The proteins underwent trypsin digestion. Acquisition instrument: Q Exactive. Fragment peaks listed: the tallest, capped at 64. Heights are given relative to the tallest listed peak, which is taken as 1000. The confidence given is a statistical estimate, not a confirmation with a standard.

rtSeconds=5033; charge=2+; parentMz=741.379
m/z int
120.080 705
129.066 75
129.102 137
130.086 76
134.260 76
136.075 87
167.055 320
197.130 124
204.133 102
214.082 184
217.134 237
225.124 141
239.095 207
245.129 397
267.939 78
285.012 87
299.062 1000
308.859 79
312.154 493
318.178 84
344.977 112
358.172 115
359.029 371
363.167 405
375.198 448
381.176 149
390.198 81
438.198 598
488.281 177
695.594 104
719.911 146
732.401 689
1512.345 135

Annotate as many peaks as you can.
y2 +GK = 204.133, y3 +N = 318.178, y4 +G = 375.198, y5 +I = 488.281, y7 +PF = 732.401, b2 +[-17.0265]-QI = 225.124, b3 +S = 312.154, y1-H2O = 129.102, y1-NH3 = 130.086, y4-NH3 = 358.172, b4-H2O = 381.176, b5-H2O = 438.198, a2 = 197.130, int. FP-CO = 217.134, int. FP = 245.129, immonium F = 120.080

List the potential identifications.
[-17.0265]-QISSGFFPFIGNGK, probability 99%